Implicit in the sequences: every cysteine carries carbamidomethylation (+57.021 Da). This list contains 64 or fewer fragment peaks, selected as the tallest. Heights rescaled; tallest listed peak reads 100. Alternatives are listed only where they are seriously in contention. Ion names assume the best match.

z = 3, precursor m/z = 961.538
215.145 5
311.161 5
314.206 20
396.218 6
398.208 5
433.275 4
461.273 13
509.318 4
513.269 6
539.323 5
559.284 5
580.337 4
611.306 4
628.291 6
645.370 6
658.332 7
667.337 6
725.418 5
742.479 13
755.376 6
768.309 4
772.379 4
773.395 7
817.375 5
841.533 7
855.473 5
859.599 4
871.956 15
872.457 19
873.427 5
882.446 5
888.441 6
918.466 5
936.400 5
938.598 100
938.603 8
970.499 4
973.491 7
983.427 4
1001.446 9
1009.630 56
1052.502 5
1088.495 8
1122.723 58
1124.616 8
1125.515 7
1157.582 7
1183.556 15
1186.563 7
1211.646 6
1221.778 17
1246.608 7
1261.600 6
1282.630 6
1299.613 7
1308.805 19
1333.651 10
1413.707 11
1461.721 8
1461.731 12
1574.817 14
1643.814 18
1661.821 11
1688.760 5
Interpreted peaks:
ion	m/z
y8	742.479
y9 +V	841.533
y10 +P	938.603
y11 +A	1009.630
y12 +L	1122.723
y13 +V	1221.778
y14 +S	1308.805
y25++	1211.646
b2 +TL	215.145
b3 +V	314.206
b4 +F	461.273
b6 +PS	645.370
b7 +Q	773.395
b8 +V	872.457
b9 +T	973.491
b12 +DSA	1246.608
b13 +S	1333.651
b14 +Q	1461.721
b15 +L	1574.817
b16 +S	1661.821
b7-H2O	755.376
b8-NH3	855.473
b11-H2O	1157.582
b16-H2O	1643.814
a4	433.275
int(PVGAA)	396.218
int(PSQVT)	513.269
int(PSQVTD)	628.291
Putative IDs: {"TLVFPSQVTDSASQLSVLAPVGAALLGLK": "99%"}
Modifications: none
Cleavages seen: 17 of 28
Observed mass: 2881.592 Da

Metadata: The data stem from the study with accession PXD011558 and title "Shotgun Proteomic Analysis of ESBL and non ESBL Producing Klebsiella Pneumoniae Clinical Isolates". Sampled organism(s): Klebsiella pneumoniae subsp. pneumoniae KP5-1. Proteins were proteolysed with trypsin. Instrument of acquisition: TripleTOF 5600.